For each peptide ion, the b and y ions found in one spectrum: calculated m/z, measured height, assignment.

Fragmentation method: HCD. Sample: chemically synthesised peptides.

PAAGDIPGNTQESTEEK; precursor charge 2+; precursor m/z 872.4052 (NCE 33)
m_z 147.1128 | height 4 | ion y1
m_z 169.0972 | height 30 | ion b2
m_z 240.1343 | height 19 | ion b3
m_z 276.1554 | height 5 | ion y2
m_z 297.1557 | height 10 | ion b4
m_z 405.1980 | height 2 | ion y3
m_z 412.1827 | height 84 | ion b5
m_z 506.2457 | height 4 | ion y4
m_z 525.2667 | height 14 | ion b6
m_z 593.2777 | height 9 | ion y5
m_z 610.2755 | height 12 | ion y11^2
m_z 722.3203 | height 7 | ion y6
m_z 850.3788 | height 4 | ion y7
m_z 951.4266 | height 7 | ion y8
m_z 1065.4695 | height 5 | ion y9
m_z 1122.4910 | height 9 | ion y10
m_z 1219.5437 | height 100 | ion y11
m_z 1332.6278 | height 8 | ion y12
m_z 1447.6547 | height 3 | ion y13
m_z 1504.6761 | height 5 | ion y14
m_z 1575.7133 | height 5 | ion y15
m_z 1646.7504 | height 1 | ion y16

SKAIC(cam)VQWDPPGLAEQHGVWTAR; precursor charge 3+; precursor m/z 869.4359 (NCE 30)
m_z 175.1190 | height 4 | ion y1
m_z 216.1343 | height 6 | ion b2
m_z 246.1561 | height 1 | ion y2
m_z 287.1714 | height 6 | ion b3
m_z 347.2037 | height 2 | ion y3
m_z 400.2554 | height 6 | ion b4
m_z 413.7196 | height 2 | ion y7^2
m_z 533.2831 | height 5 | ion y4
m_z 542.2701 | height 1 | ion y9^2
m_z 560.2861 | height 3 | ion b5
m_z 577.7887 | height 2 | ion y10^2
m_z 593.2897 | height 2 | ion b10^2
m_z 632.3515 | height 2 | ion y5
m_z 634.3307 | height 1 | ion y11^2
m_z 659.3545 | height 6 | ion b6
m_z 662.8415 | height 1 | ion y12^2
m_z 689.3729 | height 11 | ion y6
m_z 711.3679 | height 11 | ion y13^2
m_z 759.8942 | height 100 | ion y14^2
m_z 762.3874 | height 1 | ion b14^2
m_z 787.4131 | height 4 | ion b7
m_z 817.4077 | height 2 | ion y15^2
m_z 826.4318 | height 8 | ion y7
m_z 910.4474 | height 3 | ion y16^2
m_z 954.4904 | height 4 | ion y8
m_z 959.4674 | height 1 | ion b17^2
m_z 973.4924 | height 2 | ion b8
m_z 974.4766 | height 4 | ion y17^2
m_z 1024.0109 | height 1 | ion y18^2
m_z 1083.5330 | height 4 | ion y9
m_z 1088.5193 | height 18 | ion b9
m_z 1104.0261 | height 2 | ion y19^2
m_z 1154.5702 | height 4 | ion y10
m_z 1324.6757 | height 3 | ion y12
m_z 1421.7284 | height 5 | ion y13
m_z 1518.7811 | height 8 | ion y14
m_z 1633.8081 | height 1 | ion y15

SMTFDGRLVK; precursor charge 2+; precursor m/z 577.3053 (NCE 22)
m_z 147.1128 | height 100 | ion y1
m_z 219.0798 | height 51 | ion b2
m_z 246.1812 | height 16 | ion y2
m_z 320.1275 | height 25 | ion b3
m_z 468.2691 | height 37 | ion y8^2
m_z 572.3879 | height 27 | ion y5
m_z 687.4148 | height 27 | ion y6
m_z 834.4832 | height 23 | ion y7
m_z 935.5309 | height 23 | ion y8

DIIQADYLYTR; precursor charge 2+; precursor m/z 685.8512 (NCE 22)
m_z 175.1190 | height 4 | ion y1
m_z 229.1183 | height 78 | ion b2
m_z 276.1666 | height 13 | ion y2
m_z 342.2024 | height 44 | ion b3
m_z 439.2299 | height 25 | ion y3
m_z 470.2609 | height 18 | ion b4
m_z 515.2536 | height 24 | ion y8^2
m_z 541.2980 | height 17 | ion b5
m_z 552.3140 | height 15 | ion y4
m_z 571.7957 | height 100 | ion y9^2
m_z 628.3377 | height 1 | ion y10^2
m_z 656.3250 | height 5 | ion b6
m_z 715.3774 | height 18 | ion y5
m_z 819.3883 | height 6 | ion b7
m_z 830.4043 | height 46 | ion y6
m_z 901.4414 | height 93 | ion y7
m_z 932.4724 | height 7 | ion b8
m_z 1029.5000 | height 84 | ion y8
m_z 1095.5356 | height 3 | ion b9
m_z 1142.5841 | height 24 | ion y9
m_z 1196.5834 | height 1 | ion b10

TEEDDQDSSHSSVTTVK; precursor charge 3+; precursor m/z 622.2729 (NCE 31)
m_z 147.1128 | height 15 | ion y1
m_z 231.0975 | height 55 | ion b2
m_z 246.1812 | height 7 | ion y2
m_z 347.2289 | height 5 | ion y3
m_z 360.1401 | height 5 | ion b3
m_z 429.7376 | height 3 | ion y8^2
m_z 448.2766 | height 8 | ion y4
m_z 473.2536 | height 2 | ion y9^2
m_z 475.1671 | height 4 | ion b4
m_z 516.7697 | height 11 | ion y10^2
m_z 574.2831 | height 15 | ion y11^2
m_z 634.3770 | height 6 | ion y6
m_z 638.3124 | height 13 | ion y12^2
m_z 695.8259 | height 23 | ion y13^2
m_z 721.4091 | height 11 | ion y7
m_z 753.3394 | height 45 | ion y14^2
m_z 817.8607 | height 100 | ion y15^2
m_z 858.4680 | height 7 | ion y8
m_z 882.3820 | height 23 | ion y16^2
m_z 945.5000 | height 7 | ion y9
m_z 1032.5320 | height 6 | ion y10
m_z 1147.5590 | height 5 | ion y11

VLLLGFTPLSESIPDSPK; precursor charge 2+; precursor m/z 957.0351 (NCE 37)
m_z 147.1128 | height 3 | ion y1
m_z 213.1598 | height 85 | ion b2
m_z 244.1656 | height 23 | ion y2
m_z 326.2438 | height 27 | ion b3
m_z 331.1976 | height 18 | ion y3
m_z 543.2773 | height 100 | ion y5
m_z 656.3614 | height 5 | ion y6
m_z 743.3934 | height 10 | ion y7
m_z 872.4360 | height 4 | ion y8
m_z 959.4680 | height 8 | ion y9
m_z 1072.5521 | height 3 | ion y10
m_z 1169.6049 | height 20 | ion y11
m_z 1270.6525 | height 4 | ion y12
m_z 1474.7424 | height 3 | ion y14

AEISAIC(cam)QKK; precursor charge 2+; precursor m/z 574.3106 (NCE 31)
m_z 147.1128 | height 16 | ion y1
m_z 201.0870 | height 80 | ion b2
m_z 314.1711 | height 11 | ion b3
m_z 417.7287 | height 17 | ion y7^2
m_z 474.2708 | height 62 | ion y8^2
m_z 538.7921 | height 11 | ion y9^2
m_z 563.2970 | height 13 | ion y4
m_z 676.3810 | height 17 | ion y5
m_z 747.4182 | height 29 | ion y6
m_z 834.4502 | height 100 | ion y7
m_z 947.5342 | height 29 | ion y8

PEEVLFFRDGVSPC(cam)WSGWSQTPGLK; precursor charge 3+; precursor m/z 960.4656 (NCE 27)
m_z 147.1128 | height 13 | ion y1
m_z 227.1026 | height 49 | ion b2
m_z 356.1452 | height 72 | ion b3
m_z 414.2711 | height 100 | ion y4
m_z 455.2137 | height 54 | ion b4
m_z 515.3188 | height 19 | ion y5
m_z 568.2977 | height 27 | ion b5
m_z 688.8459 | height 29 | ion b12^2
m_z 730.4094 | height 37 | ion y7
m_z 752.3561 | height 88 | ion y13^2
m_z 795.8721 | height 35 | ion y14^2
m_z 973.5101 | height 43 | ion y9
m_z 1060.5422 | height 71 | ion y10
m_z 1083.0153 | height 44 | ion y19^2
m_z 1156.5494 | height 81 | ion y20^2
m_z 1213.0916 | height 58 | ion y21^2
m_z 1246.6215 | height 29 | ion y11
m_z 1262.6257 | height 51 | ion y22^2
m_z 1289.6525 | height 44 | ion b11
m_z 1327.1470 | height 56 | ion y23^2
m_z 1376.6844 | height 74 | ion b12
m_z 1391.6683 | height 31 | ion y24^2
m_z 1503.7050 | height 38 | ion y13

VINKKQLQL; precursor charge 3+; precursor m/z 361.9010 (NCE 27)
m_z 132.1019 | height 95 | ion y1
m_z 213.1598 | height 48 | ion b2
m_z 260.1605 | height 11 | ion y2
m_z 315.2027 | height 30 | ion y5^2
m_z 356.2292 | height 29 | ion b6^2
m_z 373.2445 | height 6 | ion y3
m_z 379.2502 | height 7 | ion y6^2
m_z 412.7713 | height 6 | ion b7^2
m_z 436.2716 | height 100 | ion y7^2
m_z 476.8005 | height 4 | ion b8^2
m_z 492.8137 | height 75 | ion y8^2
m_z 629.3981 | height 36 | ion y5
m_z 711.4512 | height 5 | ion b6
m_z 757.4930 | height 27 | ion y6
m_z 824.5353 | height 4 | ion b7
m_z 871.5359 | height 21 | ion y7

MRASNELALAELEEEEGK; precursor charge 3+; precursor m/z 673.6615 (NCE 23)
m_z 147.1128 | height 4 | ion y1
m_z 204.1343 | height 20 | ion y2
m_z 333.1768 | height 13 | ion y3
m_z 345.1554 | height 6 | ion b6^2
m_z 401.6974 | height 21 | ion b7^2
m_z 417.1980 | height 7 | ion y7^2
m_z 437.2160 | height 53 | ion b8^2
m_z 462.2195 | height 15 | ion y4
m_z 481.7193 | height 1 | ion y8^2
m_z 493.7580 | height 57 | ion b9^2
m_z 517.2379 | height 12 | ion y9^2
m_z 529.2766 | height 42 | ion b10^2
m_z 560.2609 | height 2 | ion b5
m_z 573.7798 | height 16 | ion y10^2
m_z 591.2620 | height 30 | ion y5
m_z 593.7979 | height 42 | ion b11^2
m_z 609.2985 | height 4 | ion y11^2
m_z 650.3399 | height 10 | ion b12^2
m_z 665.8405 | height 1 | ion y12^2
m_z 689.3035 | height 32 | ion b6
m_z 714.8612 | height 7 | ion b13^2
m_z 720.3046 | height 71 | ion y6
m_z 779.3825 | height 5 | ion b14^2
m_z 802.3876 | height 27 | ion b7
m_z 833.3887 | height 59 | ion y7
m_z 843.9038 | height 3 | ion b15^2
m_z 873.4247 | height 100 | ion b8
m_z 908.4251 | height 4 | ion b16^2
m_z 962.4313 | height 77 | ion y8
m_z 986.5088 | height 29 | ion b9
m_z 1033.4684 | height 69 | ion y9
m_z 1057.5459 | height 12 | ion b10
m_z 1146.5525 | height 21 | ion y10
m_z 1186.5885 | height 16 | ion b11
m_z 1217.5896 | height 15 | ion y11